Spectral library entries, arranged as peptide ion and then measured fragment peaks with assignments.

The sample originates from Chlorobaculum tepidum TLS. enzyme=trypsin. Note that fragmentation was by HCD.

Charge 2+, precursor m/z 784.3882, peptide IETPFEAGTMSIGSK
183.149	11	?
185.092	11	?
187.144	11	?
198.561	8	?
199.108	9	internal TP
211.681	7	?
215.139	46	a2
217.133	55	internal PF-CO
222.770	8	?
227.177	10	?
228.739	8	?
234.145	12	y2
243.134	100	b2
245.128	36	internal PF
291.166	29	y3
296.922	11	?
348.156	12	internal FEA
374.171	30	internal PFE
404.250	13	y4
414.275	11	?
428.369	8	?
444.892	8	?
445.209	11	internal PFEA
491.282	19	y5
521.901	10	?
585.268	13	?
612.802	26	y12 2+
669.357	17	?
723.361	11	?
735.364	13	?
780.392	41	y8
839.705	10	?
851.429	56	y9
914.714	9	?
962.459	15	y10-H2O
980.471	49	y10
1002.235	13	?
1002.400	11	?
1002.538	11	?
1103.121	11	?
1127.535	39	y11
1224.593	30	y12
Confidence: very strong, 99%